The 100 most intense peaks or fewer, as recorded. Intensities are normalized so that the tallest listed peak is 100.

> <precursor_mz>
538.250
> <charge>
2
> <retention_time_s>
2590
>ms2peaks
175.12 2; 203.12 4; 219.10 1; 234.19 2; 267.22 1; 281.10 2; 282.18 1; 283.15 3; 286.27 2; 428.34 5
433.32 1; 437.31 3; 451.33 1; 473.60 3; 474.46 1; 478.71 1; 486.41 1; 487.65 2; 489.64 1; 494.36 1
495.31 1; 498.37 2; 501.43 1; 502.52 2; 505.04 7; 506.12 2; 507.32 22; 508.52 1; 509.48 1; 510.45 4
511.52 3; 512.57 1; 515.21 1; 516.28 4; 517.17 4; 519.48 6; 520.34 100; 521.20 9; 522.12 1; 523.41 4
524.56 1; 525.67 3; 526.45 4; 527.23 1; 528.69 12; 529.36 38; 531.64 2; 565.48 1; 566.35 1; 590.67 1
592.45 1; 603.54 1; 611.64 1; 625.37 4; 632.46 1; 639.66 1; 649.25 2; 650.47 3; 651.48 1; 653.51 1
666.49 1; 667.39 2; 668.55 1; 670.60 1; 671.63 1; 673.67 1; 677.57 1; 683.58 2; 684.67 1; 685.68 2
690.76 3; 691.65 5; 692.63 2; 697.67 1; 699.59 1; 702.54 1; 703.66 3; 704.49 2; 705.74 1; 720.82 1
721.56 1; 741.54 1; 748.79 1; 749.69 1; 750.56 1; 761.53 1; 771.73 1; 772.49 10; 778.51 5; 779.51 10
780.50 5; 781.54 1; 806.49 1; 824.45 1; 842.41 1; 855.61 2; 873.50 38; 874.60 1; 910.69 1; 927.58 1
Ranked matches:
  TTTFDFESK | high
Modifications: none; Calculated mass: 1074.4870 Da; Cleavages seen: 4 of 8; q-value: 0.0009; Source protein: Serine--tRNA ligase (serS1A, Q183S4); Neutral mass: 1074.485 Da; Order taken from the database: F6-K9
Explained peaks: 529.36 is prec-H2O^2, 873.50 is y(7), 772.49 is y(6), 203.12 is b(2), 510.45 is y(4), 625.37 is y(5), 437.31 is y(7)^2, 175.12 is a(2), 286.27 is b(3)-H2O, 874.60 is y(7) isotope

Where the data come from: Species of origin: Clostridioides difficile 630. The study establishes 15N metabolic labeling for relative protein quantification in Clostridioides difficile 630Δerm. Cytosolic proteomes of cells grown in complex medium (BHI) and two minimal media (CDMM, CDCM), harvested in late exponential and early stationary phase in biological triplicates, were spiked with a 15N-labelled heavy standard and compared with label-free quantification (NSAF, LFQ). Sample conditions: strain: 630Δerm; material: cells; extract: cytosolic protein fraction; medium: brain heart infusion (BHI) complex medium; time: late exponential phase; internal standard: 15N-labelled cells grown on 15N-CDCM. Protease used: trypsin. Instrument used: LTQ Orbitrap Velos. Fragmentation used: CID. Fragment masses are of low resolution, good to about 0.5 m/z.